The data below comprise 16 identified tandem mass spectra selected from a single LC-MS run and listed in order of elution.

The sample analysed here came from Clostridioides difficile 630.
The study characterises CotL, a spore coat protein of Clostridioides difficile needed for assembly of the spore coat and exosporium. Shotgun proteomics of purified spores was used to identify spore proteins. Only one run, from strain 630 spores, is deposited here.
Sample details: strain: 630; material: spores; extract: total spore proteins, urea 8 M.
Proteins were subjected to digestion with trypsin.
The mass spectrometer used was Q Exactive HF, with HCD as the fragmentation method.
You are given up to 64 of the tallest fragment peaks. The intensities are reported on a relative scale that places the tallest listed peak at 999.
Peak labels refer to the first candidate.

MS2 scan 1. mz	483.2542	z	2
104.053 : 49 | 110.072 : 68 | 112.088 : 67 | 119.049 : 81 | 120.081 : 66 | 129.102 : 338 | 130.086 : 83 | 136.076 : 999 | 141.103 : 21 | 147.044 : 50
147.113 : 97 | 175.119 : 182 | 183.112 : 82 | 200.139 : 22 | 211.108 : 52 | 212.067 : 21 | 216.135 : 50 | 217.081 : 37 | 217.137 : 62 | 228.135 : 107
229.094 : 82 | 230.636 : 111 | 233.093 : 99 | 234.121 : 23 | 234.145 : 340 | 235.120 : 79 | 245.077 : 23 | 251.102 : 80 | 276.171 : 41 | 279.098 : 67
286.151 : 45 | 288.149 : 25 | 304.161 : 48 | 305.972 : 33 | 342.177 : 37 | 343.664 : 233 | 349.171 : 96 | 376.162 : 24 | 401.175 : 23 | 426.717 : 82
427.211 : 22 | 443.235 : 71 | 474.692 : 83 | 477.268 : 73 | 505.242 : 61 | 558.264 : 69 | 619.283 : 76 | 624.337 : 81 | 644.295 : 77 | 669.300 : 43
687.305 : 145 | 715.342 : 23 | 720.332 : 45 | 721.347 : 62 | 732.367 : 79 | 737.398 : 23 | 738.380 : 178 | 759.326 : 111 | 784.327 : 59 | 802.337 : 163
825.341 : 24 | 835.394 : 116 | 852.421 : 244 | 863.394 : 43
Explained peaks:
y1 +K: 147.113
y2 +S: 234.145
y3 +D: 349.171
y4 +K: 477.268
y5 +F: 624.337
y6 +N: 738.380
y7 +N: 852.421
y7^2: 426.717
b2 +IN: 228.135
b3 +N: 342.177
b6 +FKD: 732.367
y1-H2O: 129.102
y1-NH3: 130.086
y2-H2O: 216.135
y5-NH3^2: 304.161
y6-NH3: 721.347
y7-NH3: 835.394
b2-NH3: 211.108
b6-NH3: 715.342
a2: 200.139
internal NNF: 376.162
internal NFKD: 505.242
imm. F: 120.081
Suggested sequence: INNFKDSK
Posterior probability: 99%
Order not shown by the fragments: none

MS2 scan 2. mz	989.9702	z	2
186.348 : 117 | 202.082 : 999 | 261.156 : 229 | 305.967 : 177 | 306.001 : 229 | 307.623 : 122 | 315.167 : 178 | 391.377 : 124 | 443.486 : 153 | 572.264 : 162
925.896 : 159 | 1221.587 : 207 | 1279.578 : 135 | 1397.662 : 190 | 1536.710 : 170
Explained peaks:
y2 +NK: 261.156
y10: 1221.587
y12 +EW: 1536.710
b2 +SN: 202.082
b3 +I: 315.167
b5 +QE: 572.264
Suggested sequence: SNIQEWEKEKESTENK
Posterior probability: 90%
Order not shown by the fragments: S1-N2, E7-E14, N15-K16

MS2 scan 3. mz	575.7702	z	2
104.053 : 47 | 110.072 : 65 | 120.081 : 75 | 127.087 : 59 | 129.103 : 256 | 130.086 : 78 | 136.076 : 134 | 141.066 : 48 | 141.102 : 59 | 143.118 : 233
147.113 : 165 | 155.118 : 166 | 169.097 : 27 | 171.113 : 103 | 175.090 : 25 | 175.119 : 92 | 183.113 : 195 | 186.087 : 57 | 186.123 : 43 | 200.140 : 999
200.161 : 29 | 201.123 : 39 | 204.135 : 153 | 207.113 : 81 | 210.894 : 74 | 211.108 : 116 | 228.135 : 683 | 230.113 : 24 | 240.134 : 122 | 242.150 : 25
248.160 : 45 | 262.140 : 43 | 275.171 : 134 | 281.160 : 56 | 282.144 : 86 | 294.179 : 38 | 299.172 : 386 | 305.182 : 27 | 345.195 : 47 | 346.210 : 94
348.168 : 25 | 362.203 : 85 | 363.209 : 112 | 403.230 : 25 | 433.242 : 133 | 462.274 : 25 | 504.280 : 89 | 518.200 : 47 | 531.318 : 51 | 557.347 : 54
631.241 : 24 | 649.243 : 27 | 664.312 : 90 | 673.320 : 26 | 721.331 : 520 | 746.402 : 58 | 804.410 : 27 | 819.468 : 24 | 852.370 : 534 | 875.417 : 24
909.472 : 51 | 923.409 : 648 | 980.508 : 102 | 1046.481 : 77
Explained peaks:
y1 +K: 147.113
y2 +G: 204.135
y3 +A: 275.171
y4 +A: 346.210
y5 +S: 433.242
y6 +A: 504.280
y7 +C[Carbamidomethyl]: 664.312
y8 +G: 721.331
y9 +M: 852.370
y10 +A: 923.409
b2 +NL: 228.135
b3 +A: 299.172
y1-H2O: 129.103
y1-NH3: 130.086
y2-H2O: 186.123
b2-NH3: 211.108
b3-H2O: 281.160
b3-NH3: 282.144
a2: 200.140
internal ASA: 230.113
imm. M: 104.053
Suggested sequence: NLAMGC[Carbamidomethyl]ASAAGK
Posterior probability: 99%
Order not shown by the fragments: N1-L2

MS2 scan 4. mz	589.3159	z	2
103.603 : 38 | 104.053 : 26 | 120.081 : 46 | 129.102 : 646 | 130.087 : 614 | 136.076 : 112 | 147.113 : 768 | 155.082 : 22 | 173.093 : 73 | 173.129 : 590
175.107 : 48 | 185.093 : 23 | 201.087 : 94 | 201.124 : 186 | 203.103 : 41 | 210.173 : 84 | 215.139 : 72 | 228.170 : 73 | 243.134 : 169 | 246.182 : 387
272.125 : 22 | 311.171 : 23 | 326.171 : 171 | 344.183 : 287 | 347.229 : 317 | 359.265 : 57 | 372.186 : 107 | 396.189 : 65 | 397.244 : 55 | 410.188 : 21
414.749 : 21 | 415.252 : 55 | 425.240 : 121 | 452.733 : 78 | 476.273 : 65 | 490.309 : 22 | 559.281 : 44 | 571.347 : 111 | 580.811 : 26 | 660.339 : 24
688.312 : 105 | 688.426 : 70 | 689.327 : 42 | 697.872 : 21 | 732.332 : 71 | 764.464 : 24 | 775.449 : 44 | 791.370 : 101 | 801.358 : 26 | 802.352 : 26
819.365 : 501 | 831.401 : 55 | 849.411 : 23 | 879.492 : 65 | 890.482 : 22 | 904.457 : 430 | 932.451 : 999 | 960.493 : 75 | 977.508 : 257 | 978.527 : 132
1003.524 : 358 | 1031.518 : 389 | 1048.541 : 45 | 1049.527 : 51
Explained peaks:
y1 +K: 147.113
y2 +V: 246.182
y3 +L: 359.265
y4 +M: 490.309
y6 +RE: 775.449
y7 +D: 890.482
y8 +S: 977.508
b2 +SL: 201.124
b5 +SDR: 559.281
b7 +EM: 819.365
b7^2: 410.188
b8 +L: 932.451
b9 +V: 1031.518
y1-H2O: 129.102
y1-NH3: 130.087
y2-H2O: 228.170
b7-H2O: 801.358
a2: 173.129
a7: 791.370
a8: 904.457
a9: 1003.524
imm. M: 104.053
Suggested sequence: SLSDREMLVK
Posterior probability: 99%
Order not shown by the fragments: S1-L2

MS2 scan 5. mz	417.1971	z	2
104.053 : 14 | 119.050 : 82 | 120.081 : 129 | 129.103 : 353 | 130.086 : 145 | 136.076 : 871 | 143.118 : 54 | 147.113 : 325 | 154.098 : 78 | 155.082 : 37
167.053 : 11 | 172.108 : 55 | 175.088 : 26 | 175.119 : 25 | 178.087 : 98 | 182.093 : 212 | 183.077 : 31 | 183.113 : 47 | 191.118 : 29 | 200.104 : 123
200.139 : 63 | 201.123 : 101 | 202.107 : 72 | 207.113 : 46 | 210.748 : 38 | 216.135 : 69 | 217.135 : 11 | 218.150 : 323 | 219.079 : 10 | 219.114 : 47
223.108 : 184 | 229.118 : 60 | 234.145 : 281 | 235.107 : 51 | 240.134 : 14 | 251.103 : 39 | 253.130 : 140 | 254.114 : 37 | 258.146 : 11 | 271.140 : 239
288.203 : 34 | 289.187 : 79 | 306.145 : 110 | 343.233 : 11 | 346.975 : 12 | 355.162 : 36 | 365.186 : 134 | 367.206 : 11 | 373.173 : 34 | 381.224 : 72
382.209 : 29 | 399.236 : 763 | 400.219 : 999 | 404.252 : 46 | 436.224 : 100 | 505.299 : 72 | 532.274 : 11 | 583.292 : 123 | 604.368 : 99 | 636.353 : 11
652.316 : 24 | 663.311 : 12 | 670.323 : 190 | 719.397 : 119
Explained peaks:
y1 +K: 147.113
y2 +S: 234.145
y3 +M: 365.186
y4 +A: 436.224
y5 +F: 583.292
y6 +S: 670.323
b2 +YS: 251.103
y1-H2O: 129.103
y1-NH3: 130.086
y2-H2O: 216.135
y6-H2O: 652.316
a2: 223.108
internal SFA: 306.145
imm. M: 104.053
imm. F: 120.081
imm. Y: 136.076
Suggested sequence: YSFAMSK
Posterior probability: 99%
Order not shown by the fragments: none
Likely co-fragmented peptide: IDVTGISK/2 at m/z 416.74, with b2 229.118, y4 404.252, y5 505.299, y6 604.368, y7 719.397

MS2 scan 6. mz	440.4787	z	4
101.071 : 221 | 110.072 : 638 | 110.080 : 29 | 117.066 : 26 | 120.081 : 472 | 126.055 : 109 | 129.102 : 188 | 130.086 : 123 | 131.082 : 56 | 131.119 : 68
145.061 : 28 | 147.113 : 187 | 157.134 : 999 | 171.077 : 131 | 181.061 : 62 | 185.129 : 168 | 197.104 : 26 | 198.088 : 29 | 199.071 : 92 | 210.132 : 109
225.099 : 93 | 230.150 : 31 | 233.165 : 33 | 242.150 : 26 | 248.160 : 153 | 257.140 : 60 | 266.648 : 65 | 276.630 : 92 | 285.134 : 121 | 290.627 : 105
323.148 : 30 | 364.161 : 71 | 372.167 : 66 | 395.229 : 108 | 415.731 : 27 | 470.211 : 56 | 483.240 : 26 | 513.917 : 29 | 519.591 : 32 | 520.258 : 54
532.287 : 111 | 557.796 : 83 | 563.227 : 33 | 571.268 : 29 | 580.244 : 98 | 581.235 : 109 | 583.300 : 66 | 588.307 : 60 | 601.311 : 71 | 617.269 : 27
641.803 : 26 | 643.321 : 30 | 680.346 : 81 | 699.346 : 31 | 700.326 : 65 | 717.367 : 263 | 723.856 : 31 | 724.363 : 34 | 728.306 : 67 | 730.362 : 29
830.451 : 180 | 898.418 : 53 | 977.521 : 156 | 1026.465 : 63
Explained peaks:
y1 +K: 147.113
y2 +T: 248.160
y3 +F: 395.229
y4 +H: 532.287
y4^2: 266.648
y6 +GQ: 717.367
y7 +L: 830.451
y7^2: 415.731
y8 +F: 977.521
y9^2 +H: 557.796
y10^2 +S: 601.311
y12^2 +GT: 680.346
y13^2 +S: 723.856
b2 +AL: 185.129
y1-H2O: 129.102
y1-NH3: 130.086
y2-H2O: 230.150
y5-NH3: 643.321
a2: 157.134
internal SG-CO: 117.066
internal SG: 145.061
internal SH-CO: 197.104
internal SH: 225.099
internal LQ: 242.150
internal HF-CO: 257.140
internal HF: 285.134
internal GQH: 323.148
internal SHF: 372.167
imm. Q: 101.071
imm. H: 110.072
imm. F: 120.081
y13^2 iso1: 724.363
Suggested sequence: ALQSGTSHFLGQHFTK
Posterior probability: 99%
Order not shown by the fragments: A1-L2, G5-T6, G11-Q12

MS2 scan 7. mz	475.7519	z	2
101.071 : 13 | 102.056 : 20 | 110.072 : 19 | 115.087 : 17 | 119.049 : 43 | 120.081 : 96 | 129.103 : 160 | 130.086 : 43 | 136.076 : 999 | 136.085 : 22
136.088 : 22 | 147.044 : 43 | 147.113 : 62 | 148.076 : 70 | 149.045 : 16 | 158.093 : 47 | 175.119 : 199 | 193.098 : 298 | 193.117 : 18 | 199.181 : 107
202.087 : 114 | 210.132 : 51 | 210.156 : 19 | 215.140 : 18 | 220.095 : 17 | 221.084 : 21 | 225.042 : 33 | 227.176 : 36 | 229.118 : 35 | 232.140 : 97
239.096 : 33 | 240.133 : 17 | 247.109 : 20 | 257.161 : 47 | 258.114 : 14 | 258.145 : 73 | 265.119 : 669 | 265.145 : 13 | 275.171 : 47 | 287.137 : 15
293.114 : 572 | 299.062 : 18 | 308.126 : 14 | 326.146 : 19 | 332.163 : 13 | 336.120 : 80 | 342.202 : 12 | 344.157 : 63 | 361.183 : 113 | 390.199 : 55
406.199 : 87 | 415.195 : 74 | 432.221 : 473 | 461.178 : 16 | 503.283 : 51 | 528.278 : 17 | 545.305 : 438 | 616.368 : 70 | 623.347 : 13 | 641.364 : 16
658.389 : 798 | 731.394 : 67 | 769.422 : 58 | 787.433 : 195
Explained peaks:
y1 +R: 175.119
y3 +GE: 361.183
y4 +A: 432.221
y5 +I: 545.305
y6 +L: 658.389
y7 +E: 787.433
b2 +YE: 293.114
b3 +L: 406.199
y1-NH3: 158.093
y2-NH3: 287.137
y3-NH3: 344.157
y4-NH3: 415.195
y5-NH3: 528.278
y6-NH3: 641.364
y7-H2O: 769.422
a2: 265.119
internal LI-CO: 199.181
internal LI: 227.176
imm. E: 102.056
imm. Y: 136.076
Suggested sequence: YELIAGER
Posterior probability: 99%
Order not shown by the fragments: G6-E7

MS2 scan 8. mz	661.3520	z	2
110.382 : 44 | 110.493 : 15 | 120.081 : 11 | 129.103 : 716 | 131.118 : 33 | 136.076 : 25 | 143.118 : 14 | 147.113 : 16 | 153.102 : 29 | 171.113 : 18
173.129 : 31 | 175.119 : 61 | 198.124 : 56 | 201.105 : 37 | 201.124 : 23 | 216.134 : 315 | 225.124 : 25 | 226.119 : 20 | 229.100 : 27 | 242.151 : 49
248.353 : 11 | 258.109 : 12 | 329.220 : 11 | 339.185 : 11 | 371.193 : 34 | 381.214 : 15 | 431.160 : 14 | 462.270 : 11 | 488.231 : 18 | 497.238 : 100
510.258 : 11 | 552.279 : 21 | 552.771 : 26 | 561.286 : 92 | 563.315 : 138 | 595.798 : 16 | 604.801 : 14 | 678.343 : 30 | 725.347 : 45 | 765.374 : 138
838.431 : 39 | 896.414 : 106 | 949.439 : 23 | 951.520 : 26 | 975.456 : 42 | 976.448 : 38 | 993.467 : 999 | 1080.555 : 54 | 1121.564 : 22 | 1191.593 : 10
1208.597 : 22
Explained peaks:
y1 +K: 147.113
y3 +YA: 381.214
y4 +E: 510.258
y6 +SQ: 725.347
y7 +L: 838.431
y8 +L: 951.520
y9 +E: 1080.555
b2 +IQ: 242.151
b3 +E: 371.193
y1-H2O: 129.103
y2-NH3: 201.124
y10-NH3: 1191.593
b2-NH3: 225.124
imm. Y: 136.076
Suggested sequence: IQELLSQEYAK
Posterior probability: 90%
Order not shown by the fragments: I1-Q2, S6-Q7, Y9-A10

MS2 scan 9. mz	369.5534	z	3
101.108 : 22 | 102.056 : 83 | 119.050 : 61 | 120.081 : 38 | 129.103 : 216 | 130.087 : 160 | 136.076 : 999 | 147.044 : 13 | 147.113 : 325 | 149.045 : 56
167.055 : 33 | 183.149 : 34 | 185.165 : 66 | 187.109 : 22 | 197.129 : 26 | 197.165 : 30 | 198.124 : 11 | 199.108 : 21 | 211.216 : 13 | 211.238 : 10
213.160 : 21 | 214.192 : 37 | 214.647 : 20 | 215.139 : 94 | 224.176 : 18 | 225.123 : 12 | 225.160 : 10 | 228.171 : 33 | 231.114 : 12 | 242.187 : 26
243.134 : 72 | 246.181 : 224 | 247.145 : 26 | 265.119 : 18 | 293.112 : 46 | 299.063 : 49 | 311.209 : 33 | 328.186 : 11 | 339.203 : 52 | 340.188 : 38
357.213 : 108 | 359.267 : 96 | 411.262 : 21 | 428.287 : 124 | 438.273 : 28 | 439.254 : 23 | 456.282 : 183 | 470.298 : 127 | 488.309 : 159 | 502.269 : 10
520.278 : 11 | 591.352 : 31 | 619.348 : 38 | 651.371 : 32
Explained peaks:
y1 +K: 147.113
y2 +V: 246.181
y3 +I: 359.267
y4 +E: 488.309
y5 +Y: 651.371
b2 +KL: 242.187
b3 +D: 357.213
b4 +V: 456.282
b5 +Y: 619.348
y1-H2O: 129.103
y1-NH3: 130.087
y2-H2O: 228.171
y4-H2O: 470.298
b2-H2O: 224.176
b2-NH3: 225.160
b3-H2O: 339.203
b3-NH3: 340.188
b4-H2O: 438.273
b4-NH3: 439.254
a1: 101.108
a2: 214.192
a4: 428.287
a5: 591.352
internal IV-CO: 185.165
internal IV: 213.160
internal EI-CO: 215.139
internal EI-H2O: 225.123
internal EI: 243.134
internal YE-CO: 265.119
internal YE: 293.112
internal LDV: 328.186
imm. E: 102.056
imm. Y: 136.076
Suggested sequence: KLDVYEIVK
Posterior probability: 99%
Order not shown by the fragments: K1-L2

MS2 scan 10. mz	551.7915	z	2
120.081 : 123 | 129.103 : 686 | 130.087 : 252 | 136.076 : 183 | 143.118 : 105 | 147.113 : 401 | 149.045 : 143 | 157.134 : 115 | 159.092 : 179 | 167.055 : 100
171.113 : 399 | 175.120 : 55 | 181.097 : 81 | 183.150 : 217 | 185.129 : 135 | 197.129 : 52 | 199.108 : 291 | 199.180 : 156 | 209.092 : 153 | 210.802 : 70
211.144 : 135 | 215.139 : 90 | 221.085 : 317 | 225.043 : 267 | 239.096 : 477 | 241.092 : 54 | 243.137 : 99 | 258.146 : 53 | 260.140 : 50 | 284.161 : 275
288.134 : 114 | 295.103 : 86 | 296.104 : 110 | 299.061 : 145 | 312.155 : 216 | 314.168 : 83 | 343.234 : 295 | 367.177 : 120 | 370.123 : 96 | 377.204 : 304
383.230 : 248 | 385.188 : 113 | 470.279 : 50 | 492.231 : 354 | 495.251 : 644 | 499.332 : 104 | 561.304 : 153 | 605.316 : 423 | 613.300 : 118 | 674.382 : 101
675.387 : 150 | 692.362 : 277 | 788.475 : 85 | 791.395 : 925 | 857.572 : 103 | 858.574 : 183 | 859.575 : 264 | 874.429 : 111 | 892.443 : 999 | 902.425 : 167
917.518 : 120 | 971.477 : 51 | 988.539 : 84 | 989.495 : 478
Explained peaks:
y1 +K: 147.113
y3 +TE: 377.204
y4 +D: 492.231
y5 +I: 605.316
y6 +W: 791.395
y7 +T: 892.443
y8 +P: 989.495
y8^2: 495.251
b2 +IP: 211.144
y1-H2O: 129.103
y1-NH3: 130.087
y2-H2O: 258.146
y7-H2O: 874.429
y8-H2O: 971.477
a2: 183.150
internal PT-CO: 171.113
internal PT-H2O: 181.097
internal PT: 199.108
internal TW-CO: 260.140
internal TW: 288.134
internal PTW-H2O: 367.177
internal PTW: 385.188
internal PTWID: 613.300
imm. W: 159.092
Suggested sequence: IPTWIDTEK
Posterior probability: 99%
Order not shown by the fragments: T7-E8

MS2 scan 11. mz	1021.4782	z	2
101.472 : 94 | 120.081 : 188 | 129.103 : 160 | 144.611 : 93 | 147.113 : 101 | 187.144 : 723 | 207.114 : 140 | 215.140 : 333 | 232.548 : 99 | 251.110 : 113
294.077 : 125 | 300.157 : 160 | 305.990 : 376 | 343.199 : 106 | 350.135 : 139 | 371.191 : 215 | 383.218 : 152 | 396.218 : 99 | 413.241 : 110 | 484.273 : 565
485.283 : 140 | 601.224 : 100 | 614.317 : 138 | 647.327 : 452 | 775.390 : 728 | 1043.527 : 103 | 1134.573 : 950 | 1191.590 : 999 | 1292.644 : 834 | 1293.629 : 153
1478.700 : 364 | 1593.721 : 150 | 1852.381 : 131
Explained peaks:
y3 +HAR: 383.218
y5 +YT: 647.327
y6 +Q: 775.390
y9 +PYV: 1134.573
y10 +G: 1191.590
y11 +T: 1292.644
y13 +GE: 1478.700
y14 +D: 1593.721
b2 +TL: 215.140
a2: 187.144
internal SFD: 350.135
imm. F: 120.081
Suggested sequence: TLSFDGETGPYVQYTHAR
Posterior probability: 90%
Order not shown by the fragments: T1-L2, S3-F4, G6-E7, P10-V12, Y14-T15, H16-R18

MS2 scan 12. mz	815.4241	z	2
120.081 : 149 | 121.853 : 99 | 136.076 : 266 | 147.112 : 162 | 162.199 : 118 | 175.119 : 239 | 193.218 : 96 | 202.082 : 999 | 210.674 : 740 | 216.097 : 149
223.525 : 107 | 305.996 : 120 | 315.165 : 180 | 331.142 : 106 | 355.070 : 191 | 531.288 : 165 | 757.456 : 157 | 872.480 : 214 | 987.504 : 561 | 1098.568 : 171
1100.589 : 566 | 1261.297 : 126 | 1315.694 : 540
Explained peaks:
y1 +R: 175.119
y4 +QID: 531.288
y6 +LI: 757.456
y7 +D: 872.480
y8 +D: 987.504
y9 +I: 1100.589
y11 +SQ: 1315.694
b2 +SN: 202.082
b3 +L: 315.165
internal SQ: 216.097
Suggested sequence: SNLSQIDDLIQIDR
Posterior probability: 99%
Order not shown by the fragments: S1-N2, S4-Q5, Q11-D13

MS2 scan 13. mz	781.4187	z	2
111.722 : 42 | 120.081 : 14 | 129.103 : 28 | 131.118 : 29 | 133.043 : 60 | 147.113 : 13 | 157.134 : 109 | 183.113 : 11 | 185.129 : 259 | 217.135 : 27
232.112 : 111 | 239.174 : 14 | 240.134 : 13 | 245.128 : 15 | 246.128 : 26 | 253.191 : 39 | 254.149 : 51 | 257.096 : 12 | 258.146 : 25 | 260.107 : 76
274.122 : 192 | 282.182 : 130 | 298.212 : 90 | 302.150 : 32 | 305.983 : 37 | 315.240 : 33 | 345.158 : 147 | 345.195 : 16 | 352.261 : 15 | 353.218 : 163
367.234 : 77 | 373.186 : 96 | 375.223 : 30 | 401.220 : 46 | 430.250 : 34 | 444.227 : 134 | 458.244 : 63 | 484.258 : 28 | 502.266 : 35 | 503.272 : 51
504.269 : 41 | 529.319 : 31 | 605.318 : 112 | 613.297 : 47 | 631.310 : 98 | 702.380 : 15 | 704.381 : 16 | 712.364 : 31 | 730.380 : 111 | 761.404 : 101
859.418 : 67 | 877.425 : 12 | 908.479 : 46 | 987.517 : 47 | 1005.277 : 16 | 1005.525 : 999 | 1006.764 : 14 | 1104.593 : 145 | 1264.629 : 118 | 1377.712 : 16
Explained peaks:
y1 +K: 147.113
y3 +VE: 375.223
y4 +E: 504.269
y5 +T: 605.318
y6 +V: 704.381
y7 +G: 761.404
y8 +F: 908.479
y9 +P: 1005.525
y9^2: 503.272
y10 +V: 1104.593
y11 +C[Carbamidomethyl]: 1264.629
y12 +I: 1377.712
b2 +IA: 185.129
b3 +I: 298.212
b4 +C[Carbamidomethyl]: 458.244
y1-H2O: 129.103
y2-H2O: 258.146
y9-H2O: 987.517
a2: 157.134
a4: 430.250
internal PF-CO: 217.135
internal C[Carbamidomethyl]V-CO: 232.112
internal PF: 245.128
internal IC[Carbamidomethyl]-CO: 246.128
internal C[Carbamidomethyl]V: 260.107
internal IC[Carbamidomethyl]: 274.122
internal PFG: 302.150
internal AIC[Carbamidomethyl]: 345.158
internal VPFG: 401.220
internal AIC[Carbamidomethyl]V: 444.227
internal PFGVT: 502.266
internal PFGVTE: 631.310
imm. F: 120.081
imm. C(cam): 133.043
Suggested sequence: IAIC[Carbamidomethyl]VPFGVTEVEK
Posterior probability: 99%
Order not shown by the fragments: I1-A2, V12-E13

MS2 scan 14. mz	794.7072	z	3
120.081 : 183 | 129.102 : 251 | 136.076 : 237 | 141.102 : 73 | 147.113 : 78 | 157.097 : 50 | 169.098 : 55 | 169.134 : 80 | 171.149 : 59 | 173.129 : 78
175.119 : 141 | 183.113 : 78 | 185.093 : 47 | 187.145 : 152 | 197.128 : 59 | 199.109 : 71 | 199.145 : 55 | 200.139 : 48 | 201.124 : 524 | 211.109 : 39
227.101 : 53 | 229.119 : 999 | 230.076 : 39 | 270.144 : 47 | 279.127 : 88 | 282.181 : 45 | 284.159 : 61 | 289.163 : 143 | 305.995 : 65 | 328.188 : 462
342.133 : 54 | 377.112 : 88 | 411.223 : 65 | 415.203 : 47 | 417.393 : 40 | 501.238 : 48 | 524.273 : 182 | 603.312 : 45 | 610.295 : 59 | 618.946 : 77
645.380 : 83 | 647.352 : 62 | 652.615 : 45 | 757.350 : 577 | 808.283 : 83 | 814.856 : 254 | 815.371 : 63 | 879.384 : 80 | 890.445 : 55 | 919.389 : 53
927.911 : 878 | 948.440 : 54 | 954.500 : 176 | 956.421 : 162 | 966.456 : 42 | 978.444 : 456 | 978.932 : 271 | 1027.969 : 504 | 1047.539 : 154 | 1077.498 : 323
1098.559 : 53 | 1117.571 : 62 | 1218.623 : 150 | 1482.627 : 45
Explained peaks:
y1 +R: 175.119
y5: 645.380
y9: 1047.539
y9^2: 524.273
y11^2 +GD: 610.295
y13^2 +YM: 757.350
y14^2 +D: 814.856
y15^2 +E: 879.384
y16^2 +P: 927.911
y18^2 +VT: 1027.969
y19^2 +V: 1077.498
b2 +VE: 229.119
b3 +V: 328.188
y16-NH3^2: 919.389
b2-H2O: 211.109
a2: 201.124
internal VV-CO: 171.149
internal TP: 199.109
internal VV: 199.145
internal PE: 227.101
internal PED: 342.133
imm. Y: 136.076
Suggested sequence: VEVVTPEDYMGDVMGDLNSRR
Posterior probability: 99%
Order not shown by the fragments: V1-E2, V4-T5, Y9-M10, G11-D12, V13-D16, L17-R20

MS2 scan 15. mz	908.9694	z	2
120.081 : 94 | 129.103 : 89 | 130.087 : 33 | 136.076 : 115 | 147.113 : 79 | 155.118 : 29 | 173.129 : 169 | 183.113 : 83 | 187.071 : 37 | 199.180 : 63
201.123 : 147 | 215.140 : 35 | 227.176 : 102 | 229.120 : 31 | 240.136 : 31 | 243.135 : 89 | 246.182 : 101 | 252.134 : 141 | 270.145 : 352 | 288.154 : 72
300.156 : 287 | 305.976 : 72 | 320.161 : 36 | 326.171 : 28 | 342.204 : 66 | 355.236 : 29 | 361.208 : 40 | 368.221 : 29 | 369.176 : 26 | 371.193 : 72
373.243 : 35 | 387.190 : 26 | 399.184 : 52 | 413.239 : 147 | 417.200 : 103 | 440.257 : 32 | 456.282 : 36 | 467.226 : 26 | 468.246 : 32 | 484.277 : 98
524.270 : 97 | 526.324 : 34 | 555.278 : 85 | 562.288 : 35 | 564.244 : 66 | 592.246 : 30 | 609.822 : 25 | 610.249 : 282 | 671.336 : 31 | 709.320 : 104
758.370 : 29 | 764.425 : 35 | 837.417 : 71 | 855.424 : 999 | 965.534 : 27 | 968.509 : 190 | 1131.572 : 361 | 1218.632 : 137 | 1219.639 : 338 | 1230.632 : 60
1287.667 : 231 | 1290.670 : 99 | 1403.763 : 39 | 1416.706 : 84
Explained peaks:
y1 +K: 147.113
y2 +V: 246.182
y3 +D: 361.208
y4 +Y: 524.270
y5 +F: 671.336
y6 +S: 758.370
y7 +P: 855.424
y8 +I: 968.509
y9 +Y: 1131.572
y10 +V: 1230.632
y11 +G: 1287.667
y12 +E: 1416.706
b2 +IS: 201.123
b3 +S: 288.154
y1-H2O: 129.103
y1-NH3: 130.087
y7-H2O: 837.417
b2-H2O: 183.113
b3-H2O: 270.145
a2: 173.129
internal EG: 187.071
internal IE-CO: 215.140
internal IE: 243.135
internal IEG: 300.156
internal GVY: 320.161
internal SIEG: 387.190
internal SSIE: 417.200
internal PSFYD: 610.249
internal PSFYDV: 709.320
imm. F: 120.081
imm. Y: 136.076
Suggested sequence: ISSIEGVYIPSFYDVK
Posterior probability: 99%
Order not shown by the fragments: I1-S2

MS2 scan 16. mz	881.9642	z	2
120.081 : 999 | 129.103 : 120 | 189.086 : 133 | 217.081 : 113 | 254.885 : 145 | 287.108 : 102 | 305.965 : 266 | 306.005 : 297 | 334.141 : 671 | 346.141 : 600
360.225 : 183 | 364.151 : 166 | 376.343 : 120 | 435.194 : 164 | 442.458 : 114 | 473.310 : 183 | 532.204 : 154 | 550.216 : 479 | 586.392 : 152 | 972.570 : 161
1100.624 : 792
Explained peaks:
y3 +NVK: 360.225
y4 +L: 473.310
y5 +I: 586.392
y9: 972.570
y11 +GA: 1100.624
b2 +DT: 217.081
b3 +F: 364.151
b4 +A: 435.194
b5 +D: 550.216
y1-H2O: 129.103
b3-H2O: 346.141
b5-H2O: 532.204
a2: 189.086
internal FAD: 334.141
imm. F: 120.081
Suggested sequence: DTFADIGATVADILNVK
Posterior probability: 99%
Order not shown by the fragments: D1-T2, G7-A8, T9-D12, N15-K17